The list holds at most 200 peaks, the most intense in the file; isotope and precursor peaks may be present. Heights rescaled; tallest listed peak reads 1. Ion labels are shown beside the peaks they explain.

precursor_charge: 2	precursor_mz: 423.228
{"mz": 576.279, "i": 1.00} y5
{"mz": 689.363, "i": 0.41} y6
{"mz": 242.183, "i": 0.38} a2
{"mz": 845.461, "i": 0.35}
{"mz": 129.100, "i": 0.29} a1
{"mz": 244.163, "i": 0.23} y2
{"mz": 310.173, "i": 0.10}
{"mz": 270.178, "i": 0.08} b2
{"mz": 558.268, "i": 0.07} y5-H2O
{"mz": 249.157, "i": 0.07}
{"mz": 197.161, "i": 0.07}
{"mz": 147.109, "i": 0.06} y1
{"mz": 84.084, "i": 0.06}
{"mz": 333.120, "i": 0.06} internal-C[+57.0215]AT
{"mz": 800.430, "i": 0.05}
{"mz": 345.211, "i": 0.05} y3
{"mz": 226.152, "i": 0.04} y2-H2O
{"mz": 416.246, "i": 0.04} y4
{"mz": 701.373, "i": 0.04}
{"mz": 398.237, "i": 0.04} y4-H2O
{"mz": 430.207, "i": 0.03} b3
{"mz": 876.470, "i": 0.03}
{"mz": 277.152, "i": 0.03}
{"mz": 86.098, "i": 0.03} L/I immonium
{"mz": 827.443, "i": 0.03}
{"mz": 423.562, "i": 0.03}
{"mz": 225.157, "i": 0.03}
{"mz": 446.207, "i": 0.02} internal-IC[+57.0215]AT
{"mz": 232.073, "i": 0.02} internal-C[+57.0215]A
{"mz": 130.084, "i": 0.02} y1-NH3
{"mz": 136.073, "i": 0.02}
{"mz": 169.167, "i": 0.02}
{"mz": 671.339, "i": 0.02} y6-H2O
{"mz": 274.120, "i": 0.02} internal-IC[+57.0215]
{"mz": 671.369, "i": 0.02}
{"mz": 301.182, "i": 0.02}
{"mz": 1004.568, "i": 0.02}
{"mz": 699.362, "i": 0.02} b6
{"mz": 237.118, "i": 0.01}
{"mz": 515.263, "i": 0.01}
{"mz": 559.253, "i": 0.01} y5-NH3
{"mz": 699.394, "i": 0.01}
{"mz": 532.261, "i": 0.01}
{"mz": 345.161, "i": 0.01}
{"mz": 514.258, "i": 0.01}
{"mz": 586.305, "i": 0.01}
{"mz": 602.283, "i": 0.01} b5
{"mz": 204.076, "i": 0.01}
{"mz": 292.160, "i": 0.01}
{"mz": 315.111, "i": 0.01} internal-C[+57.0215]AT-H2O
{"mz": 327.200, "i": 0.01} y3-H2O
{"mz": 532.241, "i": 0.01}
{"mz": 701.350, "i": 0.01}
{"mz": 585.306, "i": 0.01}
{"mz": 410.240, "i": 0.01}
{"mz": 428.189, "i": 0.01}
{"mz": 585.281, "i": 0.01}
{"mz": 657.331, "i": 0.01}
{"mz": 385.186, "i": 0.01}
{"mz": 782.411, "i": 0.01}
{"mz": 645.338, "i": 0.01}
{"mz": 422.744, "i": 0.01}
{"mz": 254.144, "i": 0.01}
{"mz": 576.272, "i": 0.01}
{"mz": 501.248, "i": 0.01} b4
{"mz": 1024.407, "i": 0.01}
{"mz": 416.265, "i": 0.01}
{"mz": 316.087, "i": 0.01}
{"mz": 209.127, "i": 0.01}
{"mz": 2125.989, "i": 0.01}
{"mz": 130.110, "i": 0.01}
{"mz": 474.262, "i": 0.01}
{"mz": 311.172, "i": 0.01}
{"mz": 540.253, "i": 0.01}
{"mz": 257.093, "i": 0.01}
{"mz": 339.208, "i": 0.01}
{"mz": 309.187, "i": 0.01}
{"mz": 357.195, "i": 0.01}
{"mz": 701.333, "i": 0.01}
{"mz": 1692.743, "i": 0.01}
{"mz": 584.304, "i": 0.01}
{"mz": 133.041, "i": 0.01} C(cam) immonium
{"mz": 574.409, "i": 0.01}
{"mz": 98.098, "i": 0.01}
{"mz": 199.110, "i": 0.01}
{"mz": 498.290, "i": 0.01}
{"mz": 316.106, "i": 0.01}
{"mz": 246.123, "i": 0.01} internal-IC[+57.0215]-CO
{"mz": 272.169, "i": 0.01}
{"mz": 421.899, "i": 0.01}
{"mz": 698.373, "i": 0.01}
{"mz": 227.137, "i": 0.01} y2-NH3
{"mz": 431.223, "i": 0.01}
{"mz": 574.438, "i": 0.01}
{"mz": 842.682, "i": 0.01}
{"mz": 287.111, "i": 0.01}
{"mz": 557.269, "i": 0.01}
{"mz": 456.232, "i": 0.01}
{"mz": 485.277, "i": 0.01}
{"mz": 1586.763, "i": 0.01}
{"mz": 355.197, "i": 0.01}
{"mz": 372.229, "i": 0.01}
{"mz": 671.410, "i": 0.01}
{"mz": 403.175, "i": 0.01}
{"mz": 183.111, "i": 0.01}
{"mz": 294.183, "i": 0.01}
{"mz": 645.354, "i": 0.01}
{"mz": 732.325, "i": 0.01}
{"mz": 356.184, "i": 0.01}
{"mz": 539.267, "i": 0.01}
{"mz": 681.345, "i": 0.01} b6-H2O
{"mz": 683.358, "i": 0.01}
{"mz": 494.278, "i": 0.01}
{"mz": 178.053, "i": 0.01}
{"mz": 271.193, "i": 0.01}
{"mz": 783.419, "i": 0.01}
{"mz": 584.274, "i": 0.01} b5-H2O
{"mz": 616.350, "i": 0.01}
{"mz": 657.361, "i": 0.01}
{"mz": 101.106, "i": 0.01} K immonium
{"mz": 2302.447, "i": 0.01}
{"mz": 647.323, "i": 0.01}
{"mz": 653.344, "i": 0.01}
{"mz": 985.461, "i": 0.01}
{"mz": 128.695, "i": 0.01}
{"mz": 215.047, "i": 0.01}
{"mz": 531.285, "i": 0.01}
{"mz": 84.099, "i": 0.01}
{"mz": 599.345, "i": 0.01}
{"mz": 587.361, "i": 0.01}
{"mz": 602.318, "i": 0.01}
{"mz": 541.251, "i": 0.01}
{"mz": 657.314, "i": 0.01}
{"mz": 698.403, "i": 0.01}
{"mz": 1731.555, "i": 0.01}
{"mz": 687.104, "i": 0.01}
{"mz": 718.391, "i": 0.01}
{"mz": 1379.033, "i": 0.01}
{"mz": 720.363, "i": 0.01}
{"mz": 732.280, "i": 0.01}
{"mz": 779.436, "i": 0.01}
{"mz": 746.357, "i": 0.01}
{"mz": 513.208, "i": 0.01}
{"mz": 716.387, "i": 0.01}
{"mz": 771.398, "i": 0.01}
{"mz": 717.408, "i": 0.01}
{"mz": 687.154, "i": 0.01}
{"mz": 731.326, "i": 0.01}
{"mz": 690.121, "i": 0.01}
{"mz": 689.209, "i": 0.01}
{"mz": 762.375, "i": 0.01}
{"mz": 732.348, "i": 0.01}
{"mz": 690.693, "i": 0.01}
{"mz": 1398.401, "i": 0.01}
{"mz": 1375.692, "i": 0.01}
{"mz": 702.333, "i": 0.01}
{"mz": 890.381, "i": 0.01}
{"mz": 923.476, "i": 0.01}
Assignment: [+57.0215]-VIC[+57.0215]ATPK
Reliability: 0.85
Close rivals: another sequence or form (0.15)
Modifications: carbamidomethylation on the N-terminus and carbamidomethylation on C3 | Molecular formula: C36H64N10O11S | Intensity explained: 67% | Bond coverage: 6 of 6 | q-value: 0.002 | Residues whose order the peaks leave open: none

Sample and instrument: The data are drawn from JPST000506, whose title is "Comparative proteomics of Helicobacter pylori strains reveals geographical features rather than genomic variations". Sample details: organism: Helicobacter pylori. Proteins were proteolysed with trypsin.